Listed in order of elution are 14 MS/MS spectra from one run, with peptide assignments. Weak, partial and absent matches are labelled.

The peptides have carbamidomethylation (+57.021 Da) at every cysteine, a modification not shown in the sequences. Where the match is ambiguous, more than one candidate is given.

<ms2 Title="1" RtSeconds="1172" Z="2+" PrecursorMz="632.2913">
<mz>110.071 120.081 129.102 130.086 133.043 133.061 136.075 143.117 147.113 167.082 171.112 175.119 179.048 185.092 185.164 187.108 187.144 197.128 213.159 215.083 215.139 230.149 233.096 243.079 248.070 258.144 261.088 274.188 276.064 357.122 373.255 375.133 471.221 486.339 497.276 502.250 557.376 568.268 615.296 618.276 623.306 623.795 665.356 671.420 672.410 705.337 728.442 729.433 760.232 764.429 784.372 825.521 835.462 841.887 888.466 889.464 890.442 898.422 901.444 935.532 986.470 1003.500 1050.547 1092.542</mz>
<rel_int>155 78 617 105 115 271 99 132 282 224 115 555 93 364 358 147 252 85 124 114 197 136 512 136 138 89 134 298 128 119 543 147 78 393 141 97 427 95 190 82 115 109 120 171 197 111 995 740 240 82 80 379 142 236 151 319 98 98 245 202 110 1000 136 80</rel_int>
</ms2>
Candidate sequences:
1) EMNCGN(+0.98)AIVVR (confidence 90%)
Elemental formula: C50H86N16O18S2
Calculated mass: 1262.5747 Da
Explained intensity: 45%
Backbone bonds with an ion: 9 of 10
Assigned peaks: y9 (1003.50); y7 (729.43); y1 (175.12); y3 (373.26); a2 (233.10); y5 (557.38); y4 (486.34); int(IV-CO) (185.16); y8 (889.46); y2 (274.19); b7-H2O (760.23); y6 (672.41); b3 (375.13); b2-H2O (243.08); b2 (261.09); int(IV) (213.16); b3-H2O (357.12); immonium C(cam) (133.04); y9-NH3 (986.47); y9++ (502.25)

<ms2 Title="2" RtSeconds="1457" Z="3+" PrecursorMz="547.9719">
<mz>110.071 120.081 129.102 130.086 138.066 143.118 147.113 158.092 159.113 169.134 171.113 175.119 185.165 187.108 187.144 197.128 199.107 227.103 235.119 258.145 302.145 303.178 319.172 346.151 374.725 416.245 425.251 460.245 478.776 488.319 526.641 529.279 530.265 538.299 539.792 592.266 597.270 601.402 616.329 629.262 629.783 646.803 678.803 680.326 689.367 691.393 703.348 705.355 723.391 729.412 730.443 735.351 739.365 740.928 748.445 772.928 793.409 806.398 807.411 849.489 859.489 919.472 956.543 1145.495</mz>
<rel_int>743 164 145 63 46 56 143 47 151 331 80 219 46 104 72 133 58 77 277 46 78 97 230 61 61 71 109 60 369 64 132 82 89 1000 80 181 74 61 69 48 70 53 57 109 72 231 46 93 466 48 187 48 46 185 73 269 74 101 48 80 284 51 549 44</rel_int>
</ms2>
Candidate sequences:
1) PVLRPNATLSM(+15.99)VAEK (confidence 85%)
Elemental formula: C71H124N20O22S
Calculated mass: 1640.8920 Da
Explained intensity: 33%
Backbone bonds with an ion: 6 of 14
Assigned peaks: y13++ (723.39); a2 (169.13); y14++ (772.93); y13-CH4SO++ (691.39); b7-H2O (730.44); y14-CH4SO++ (740.93); y1-H2O (129.10); y1 (147.11); b2 (197.13); precursor-CH4SO+++ (526.64); y6 (680.33); b8++ (425.25); b8 (849.49); y7 (793.41); b7 (748.45); b8-H2O++ (416.25); y6-CH4SO (616.33); y1-NH3 (130.09); b7++ (374.73); y7-CH4SO (729.41); y2-H2O (258.15)

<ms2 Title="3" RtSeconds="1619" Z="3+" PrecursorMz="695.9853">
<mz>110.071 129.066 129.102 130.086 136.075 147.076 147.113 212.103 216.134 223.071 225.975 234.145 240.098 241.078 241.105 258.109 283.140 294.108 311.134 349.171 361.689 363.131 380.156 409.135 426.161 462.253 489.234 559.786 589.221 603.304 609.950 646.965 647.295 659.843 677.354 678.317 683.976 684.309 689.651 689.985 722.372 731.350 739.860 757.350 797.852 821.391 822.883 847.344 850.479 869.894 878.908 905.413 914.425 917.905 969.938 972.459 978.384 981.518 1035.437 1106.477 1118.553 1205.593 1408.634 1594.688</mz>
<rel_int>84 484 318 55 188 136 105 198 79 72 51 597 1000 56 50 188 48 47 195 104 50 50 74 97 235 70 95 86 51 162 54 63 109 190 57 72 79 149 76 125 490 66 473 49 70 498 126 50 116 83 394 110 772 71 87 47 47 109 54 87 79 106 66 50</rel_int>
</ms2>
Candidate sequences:
1) EQADYCLSHMKPYLDSK as its M+1 isotope (confidence 99%)
Elemental formula: C90H137N23O30S2
Calculated mass: 2083.9343 Da
Explained intensity: 75%
Backbone bonds with an ion: 14 of 16
Assigned peaks: b2-H2O (240.10); y15++ (914.43); y2 (234.15); y13++ (821.39); y6 (722.37); y12++ (739.86); y14++ (878.91); y1-H2O (129.10); b4-H2O (426.16); b3-H2O (311.13); y11++ (659.84); b2 (258.11); immonium Y (136.08); y10++ (603.30); precursor-NH3+++ (689.99); y7 (850.48); y15-H2O++ (905.41); y8 (981.52); y10 (1205.59); y1 (147.11); y3 (349.17); int(PYLD) (489.23); y9++ (559.79); immonium H (110.07); y14-H2O++ (869.89); y2-H2O (216.13); y9 (1118.55); precursor-H2O+++ (689.65); b15-NH3++ (917.91); y4 (462.25); y12-NH3++ (731.35); b2-NH3 (241.08); y1-NH3 (130.09); y15+++ (609.95); b5-H2O (589.22); y6++ (361.69)

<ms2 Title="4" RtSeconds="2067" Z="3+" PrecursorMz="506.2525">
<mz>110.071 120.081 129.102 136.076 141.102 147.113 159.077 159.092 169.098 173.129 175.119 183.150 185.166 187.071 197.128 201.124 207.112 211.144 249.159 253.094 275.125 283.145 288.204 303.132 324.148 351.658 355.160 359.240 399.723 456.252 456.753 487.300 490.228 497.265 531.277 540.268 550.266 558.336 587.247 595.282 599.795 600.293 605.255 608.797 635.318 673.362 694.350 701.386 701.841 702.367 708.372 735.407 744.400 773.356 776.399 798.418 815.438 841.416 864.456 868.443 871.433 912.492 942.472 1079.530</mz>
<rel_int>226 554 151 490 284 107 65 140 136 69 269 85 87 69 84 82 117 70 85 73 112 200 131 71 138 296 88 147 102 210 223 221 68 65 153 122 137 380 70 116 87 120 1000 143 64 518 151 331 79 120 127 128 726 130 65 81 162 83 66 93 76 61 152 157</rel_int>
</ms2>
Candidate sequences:
1) PASSFDPAADAQALR (confidence 99%)
Elemental formula: C65H101N19O23
Calculated mass: 1515.7318 Da
Explained intensity: 50%
Backbone bonds with an ion: 11 of 14
Assigned peaks: b6 (605.26); y7 (744.40); immonium F (120.08); y6 (673.36); y5 (558.34); a2 (141.10); y1 (175.12); y9++ (456.75); y4 (487.30); y8 (815.44); y3 (359.24); b2 (169.10); y2 (288.20); b8 (773.36); int(DPAA) (355.16); y8-NH3 (798.42); y14-NH3++ (701.84); b6-H2O (587.25); int(AD) (187.07); b5 (490.23); int(AS) (159.08); y9 (912.49)

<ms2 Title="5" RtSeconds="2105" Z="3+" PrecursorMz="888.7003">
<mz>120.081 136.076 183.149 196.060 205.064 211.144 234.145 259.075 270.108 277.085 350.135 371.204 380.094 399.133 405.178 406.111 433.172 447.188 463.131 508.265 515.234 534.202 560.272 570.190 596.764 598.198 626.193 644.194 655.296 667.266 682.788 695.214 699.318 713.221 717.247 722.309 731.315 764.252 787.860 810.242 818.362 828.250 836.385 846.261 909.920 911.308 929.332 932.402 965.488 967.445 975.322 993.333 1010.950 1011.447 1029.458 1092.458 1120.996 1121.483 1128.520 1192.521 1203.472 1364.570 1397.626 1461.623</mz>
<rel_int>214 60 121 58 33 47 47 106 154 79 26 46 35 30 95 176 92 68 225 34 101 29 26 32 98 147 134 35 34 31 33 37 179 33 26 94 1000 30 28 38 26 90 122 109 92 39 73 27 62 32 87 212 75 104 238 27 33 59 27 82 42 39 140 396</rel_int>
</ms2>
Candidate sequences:
1) EMM(+31.99)GYSDFPIPGDYPNYM(+15.99)HHSK (confidence 60%)
2) EM(+31.99)MGYSDFPIPGDYPNYM(+15.99)HHSK (confidence 25%)
Localization is not certain.
Assigned peaks for the first candidate: y12++ (731.32); y12 (1461.62); y8 (1029.46); b4-H2O (463.13); immonium F (120.08); b8 (993.33); y12-CH4SO++ (699.32); b3-H2O (406.11); int(PGD) (270.11); y12-CH4SO (1397.63); b5-H2O (626.19); y14++ (836.39); int(PI-CO) (183.15); b7 (846.26); y8-H2O (1011.45); y8++ (515.23); y9++ (596.76); y12-H2O++ (722.31); int(PGDY) (433.17); y15++ (909.92); b7-H2O (828.25); b8-H2O (975.32); y9 (1192.52); y17++ (1010.95); int(SDFP) (447.19); immonium Y (136.08); int(PI) (211.14); y2 (234.15); y3 (371.20); b10 (1203.47); y11 (1364.57); y4 (508.27); y5 (655.30); y19++ (1121.00); b6-H2O (713.22); y11++ (682.79); y13++ (787.86); y7 (932.40); y9-CH4SO (1128.52); y6 (818.36); int(SDF) (350.14)

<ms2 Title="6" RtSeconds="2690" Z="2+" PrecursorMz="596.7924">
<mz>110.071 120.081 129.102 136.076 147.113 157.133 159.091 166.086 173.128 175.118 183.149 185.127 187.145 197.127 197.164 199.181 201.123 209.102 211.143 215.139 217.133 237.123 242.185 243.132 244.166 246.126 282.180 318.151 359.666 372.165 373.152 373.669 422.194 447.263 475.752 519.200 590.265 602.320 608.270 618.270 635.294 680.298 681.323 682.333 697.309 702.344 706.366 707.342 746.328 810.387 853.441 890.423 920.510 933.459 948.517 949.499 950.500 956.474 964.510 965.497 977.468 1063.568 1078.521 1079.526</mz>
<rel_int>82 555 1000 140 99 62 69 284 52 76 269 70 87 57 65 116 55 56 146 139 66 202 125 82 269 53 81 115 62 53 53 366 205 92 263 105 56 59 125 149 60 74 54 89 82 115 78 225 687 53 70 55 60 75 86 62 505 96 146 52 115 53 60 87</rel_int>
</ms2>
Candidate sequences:
1) AHYM(+15.99)VQPLAF (confidence 99%)
Elemental formula: C56H81N13O14S
Calculated mass: 1191.5747 Da
Explained intensity: 36%
Backbone bonds with an ion: 8 of 9
Assigned peaks: b6 (746.33); immonium F (120.08); b6++ (373.67); y1 (166.09); b7++ (422.19); y2 (237.12); b5 (618.27); immonium Y (136.08); b4 (519.20); b8 (956.47); y4 (447.26); b6-CH4SO (682.33); immonium H (110.07); int(PLA) (282.18); b2 (209.10); b3 (372.17)

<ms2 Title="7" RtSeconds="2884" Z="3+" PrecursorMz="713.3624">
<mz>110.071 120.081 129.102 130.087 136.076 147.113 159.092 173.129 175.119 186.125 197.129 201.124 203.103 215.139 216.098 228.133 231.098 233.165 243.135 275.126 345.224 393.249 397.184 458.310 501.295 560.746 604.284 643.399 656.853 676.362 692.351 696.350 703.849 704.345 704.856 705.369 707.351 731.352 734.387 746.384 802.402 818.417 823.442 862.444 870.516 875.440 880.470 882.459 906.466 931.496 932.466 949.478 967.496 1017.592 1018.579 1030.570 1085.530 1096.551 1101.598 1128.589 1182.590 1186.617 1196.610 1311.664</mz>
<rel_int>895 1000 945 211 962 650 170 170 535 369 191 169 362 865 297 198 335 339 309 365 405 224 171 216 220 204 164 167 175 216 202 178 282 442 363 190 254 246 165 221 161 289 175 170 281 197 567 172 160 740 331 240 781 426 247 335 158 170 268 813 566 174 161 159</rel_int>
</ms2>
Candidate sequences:
1) HHILN(+0.98)DM(+15.99)NQFNLHLFVK as its M+1 isotope (confidence 55%)
Assigned peaks: immonium F (120.08); y1-H2O (129.10); immonium H (110.07); y1 (147.11); y8 (1017.59); b2 (275.13); y7 (870.52); precursor-NH3+++ (707.35); b6 (731.35); y3 (393.25); b4 (501.30); y1-NH3 (130.09); b9++ (560.75); y14++ (875.44); y3++ (197.13); y5 (643.40)

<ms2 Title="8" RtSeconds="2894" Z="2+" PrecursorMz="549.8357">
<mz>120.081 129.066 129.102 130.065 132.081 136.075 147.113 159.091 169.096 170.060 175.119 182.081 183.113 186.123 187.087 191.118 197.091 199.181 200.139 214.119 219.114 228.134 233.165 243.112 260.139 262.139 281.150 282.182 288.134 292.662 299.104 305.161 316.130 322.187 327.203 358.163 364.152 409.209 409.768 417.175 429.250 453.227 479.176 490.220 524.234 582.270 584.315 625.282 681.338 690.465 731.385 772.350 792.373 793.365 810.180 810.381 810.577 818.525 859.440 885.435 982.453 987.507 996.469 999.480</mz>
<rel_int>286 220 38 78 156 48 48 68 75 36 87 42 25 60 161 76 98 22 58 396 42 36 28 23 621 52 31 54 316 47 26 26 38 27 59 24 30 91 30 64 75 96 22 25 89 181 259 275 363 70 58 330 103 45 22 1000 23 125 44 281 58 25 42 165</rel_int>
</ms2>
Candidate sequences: no reliable match

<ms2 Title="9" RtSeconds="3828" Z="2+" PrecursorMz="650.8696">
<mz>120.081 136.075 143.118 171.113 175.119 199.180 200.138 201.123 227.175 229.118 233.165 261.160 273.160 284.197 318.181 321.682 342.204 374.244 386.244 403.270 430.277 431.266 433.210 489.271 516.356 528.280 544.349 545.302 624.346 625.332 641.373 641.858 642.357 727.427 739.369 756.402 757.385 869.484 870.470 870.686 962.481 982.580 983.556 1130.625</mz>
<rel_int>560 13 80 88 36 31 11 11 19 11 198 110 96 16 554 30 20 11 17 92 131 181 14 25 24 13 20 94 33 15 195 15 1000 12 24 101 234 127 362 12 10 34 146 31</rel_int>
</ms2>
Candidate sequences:
1) GLFIIDPN(+0.98)GVVR (confidence 99%)
Elemental formula: C60H97N15O17
Calculated mass: 1299.7187 Da
Explained intensity: 90%
Backbone bonds with an ion: 8 of 11
Assigned peaks: y6 (642.36); immonium F (120.08); b3 (318.18); y8 (870.47); y7 (757.39); int(LF-CO) (233.17); b6-H2O (641.37); b4 (431.27); y9 (983.56); y4 (430.28); int(LF) (261.16); y5 (545.30); a4 (403.27); b2 (171.11); a2 (143.12); y1 (175.12); int(II-CO) (199.18); y10 (1130.63); y6++ (321.68); int(FIID) (489.27); a5 (516.36); y7-H2O (739.37); int(IID) (342.20); b5 (544.35); int(II) (227.18); precursor-H2O++ (641.86); y6-NH3 (625.33); y5-NH3 (528.28); int(ID) (229.12); int(ID-CO) (201.12); int(LFI) (374.24)

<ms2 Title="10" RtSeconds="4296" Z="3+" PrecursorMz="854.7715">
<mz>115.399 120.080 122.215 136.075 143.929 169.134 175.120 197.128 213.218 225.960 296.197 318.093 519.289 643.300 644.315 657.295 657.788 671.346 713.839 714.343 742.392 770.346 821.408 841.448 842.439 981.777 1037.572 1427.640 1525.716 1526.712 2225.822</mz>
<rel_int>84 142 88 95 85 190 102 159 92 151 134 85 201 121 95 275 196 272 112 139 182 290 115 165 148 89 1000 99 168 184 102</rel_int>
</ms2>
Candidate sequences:
1) FN(+0.98)EQHIPDSPFLVPVVAPVNDAR (confidence 80%)
2) FNEQ(+0.98)HIPDSPFLVPVVAPVNDAR (confidence 5%)
Localization is not certain.
Assigned peaks for the first candidate: y10 (1037.57); b6 (770.35); b11++ (657.30); y6 (671.35); y10++ (519.29); int(VP-CO) (169.13); b13 isotope (1526.71); y7 (742.39); b13 (1525.72); y8 (841.45); int(VP) (197.13); immonium F (120.08); b12++ isotope (714.34); int(VPV) (296.20); b12++ (713.84); y1 (175.12)

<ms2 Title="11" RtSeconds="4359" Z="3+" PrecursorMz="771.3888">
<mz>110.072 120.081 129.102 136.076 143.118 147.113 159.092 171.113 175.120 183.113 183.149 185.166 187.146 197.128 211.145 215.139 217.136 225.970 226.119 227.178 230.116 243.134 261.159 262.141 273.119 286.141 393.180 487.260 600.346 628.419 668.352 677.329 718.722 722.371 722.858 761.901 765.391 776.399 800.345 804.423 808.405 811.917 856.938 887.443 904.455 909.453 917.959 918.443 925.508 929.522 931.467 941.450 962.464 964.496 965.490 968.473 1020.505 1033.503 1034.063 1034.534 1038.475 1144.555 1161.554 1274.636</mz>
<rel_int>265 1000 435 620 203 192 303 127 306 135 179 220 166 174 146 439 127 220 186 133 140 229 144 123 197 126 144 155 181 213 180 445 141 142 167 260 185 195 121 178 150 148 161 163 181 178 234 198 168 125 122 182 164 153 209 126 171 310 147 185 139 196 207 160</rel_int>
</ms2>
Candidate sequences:
1) ELFSPYATQIQEQVGNIMDK as its M+1 isotope (confidence 85%)
Elemental formula: C102H159N25O34S
Calculated mass: 2310.1202 Da
Explained intensity: 39%
Backbone bonds with an ion: 12 of 19
Assigned peaks: immonium F (120.08); immonium Y (136.08); y6 (677.33); a2 (215.14); y1-H2O (129.10); y9 (1033.50); y16++ (917.96); b2 (243.13); y10 (1161.55); y7 (776.40); y1 (147.11); y8 (904.46); b8 (909.45); y8-NH3 (887.44); y11 (1274.64); y3 (393.18); y2 (262.14)

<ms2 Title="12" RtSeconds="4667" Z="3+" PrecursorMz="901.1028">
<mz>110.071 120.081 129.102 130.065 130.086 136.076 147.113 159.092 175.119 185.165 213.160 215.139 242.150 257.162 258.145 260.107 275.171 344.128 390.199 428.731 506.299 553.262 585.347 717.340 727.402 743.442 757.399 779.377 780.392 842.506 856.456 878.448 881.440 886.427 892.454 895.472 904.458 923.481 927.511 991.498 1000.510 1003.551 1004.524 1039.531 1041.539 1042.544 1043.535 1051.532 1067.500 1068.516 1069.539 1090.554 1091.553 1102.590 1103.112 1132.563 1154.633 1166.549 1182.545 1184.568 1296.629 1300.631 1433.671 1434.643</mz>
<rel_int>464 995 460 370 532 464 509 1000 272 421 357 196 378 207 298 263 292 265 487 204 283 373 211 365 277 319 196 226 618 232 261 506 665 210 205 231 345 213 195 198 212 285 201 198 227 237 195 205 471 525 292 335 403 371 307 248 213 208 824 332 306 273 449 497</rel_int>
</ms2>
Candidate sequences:
1) LVMQLN(+0.98)GFVEGSEIDWTNLYDQK as its M+1 isotope (confidence 90%)
Elemental formula: C121H182N28O40S
Calculated mass: 2699.2789 Da
Explained intensity: 45%
Backbone bonds with an ion: 12 of 22
Assigned peaks: immonium W (159.09); immonium F (120.08); y9 (1182.55); y7 (881.44); y6 (780.39); y1-NH3 (130.09); y1 (147.11); y3 (390.20); immonium Y (136.08); y1-H2O (129.10); a2 (185.17); int(QL) (242.15); y4 (553.26); b2 (213.16); b8 (904.46); y2-NH3 (258.15); y2 (275.17); int(MQ) (260.11); b10 (1132.56); b5 (585.35); y2-H2O (257.16); b7 (757.40)

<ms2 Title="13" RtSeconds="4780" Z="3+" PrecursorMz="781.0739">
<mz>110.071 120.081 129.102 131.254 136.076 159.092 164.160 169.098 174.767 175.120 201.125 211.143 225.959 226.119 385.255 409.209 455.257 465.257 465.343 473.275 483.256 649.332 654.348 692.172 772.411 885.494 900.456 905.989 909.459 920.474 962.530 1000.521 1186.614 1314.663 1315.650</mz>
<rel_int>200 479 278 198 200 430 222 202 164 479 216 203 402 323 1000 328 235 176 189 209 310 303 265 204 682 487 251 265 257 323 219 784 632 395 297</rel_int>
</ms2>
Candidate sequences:
1) GSVSGLPIDTVQWDLCNLPIR as its M+1 isotope (confidence 90%)
Elemental formula: C103H166N28O32S
Calculated mass: 2339.1944 Da
Explained intensity: 57%
Backbone bonds with an ion: 8 of 20
Assigned peaks: y3 (385.26); y8 (1000.52); y6 (772.41); y9 (1186.61); y7 (885.49); y1 (175.12); immonium W (159.09); y10 (1314.66); b3-H2O (226.12); y15++ (920.47); b6-H2O (483.26); int(PIDTVQ) (654.35); b10-H2O (909.46); int(TV) (201.13); int(LP) (211.14)

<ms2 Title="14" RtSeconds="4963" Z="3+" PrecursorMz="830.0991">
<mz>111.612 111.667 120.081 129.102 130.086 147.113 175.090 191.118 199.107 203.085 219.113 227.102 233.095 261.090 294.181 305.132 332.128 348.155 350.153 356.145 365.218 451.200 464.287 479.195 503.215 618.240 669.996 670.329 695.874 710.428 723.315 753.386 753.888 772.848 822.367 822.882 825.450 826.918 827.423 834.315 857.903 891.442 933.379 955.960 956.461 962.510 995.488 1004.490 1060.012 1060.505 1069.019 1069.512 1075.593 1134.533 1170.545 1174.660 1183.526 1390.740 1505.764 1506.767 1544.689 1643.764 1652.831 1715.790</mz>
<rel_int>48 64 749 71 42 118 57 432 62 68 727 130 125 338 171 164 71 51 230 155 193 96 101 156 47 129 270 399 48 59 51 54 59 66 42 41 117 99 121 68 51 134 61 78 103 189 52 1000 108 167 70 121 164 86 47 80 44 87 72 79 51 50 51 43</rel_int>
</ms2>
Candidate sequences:
1) VLFDTTM(+15.99)APLVFADQYLQLSAK as its M+1 isotope (confidence 30%)
2) IYKVPSTETEAMTSLLMGLFEK (confidence 10%)
Another sequence also explains some of the peaks.
Assigned peaks for the first candidate: immonium F (120.08); y1 (147.11); y1-H2O (129.10); y1-NH3 (130.09)

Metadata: The sample is from Scophthalmus maximus. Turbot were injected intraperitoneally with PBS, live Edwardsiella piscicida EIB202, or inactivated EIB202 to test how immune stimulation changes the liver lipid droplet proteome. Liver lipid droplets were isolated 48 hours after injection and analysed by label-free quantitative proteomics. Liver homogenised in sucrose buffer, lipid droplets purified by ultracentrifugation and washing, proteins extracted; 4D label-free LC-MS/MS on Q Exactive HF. The sample: material: liver lipid droplets; time: 48 hours post-injection; treatment: PBS injection (control). Digest: trypsin. Setup: Q Exactive HF, HCD.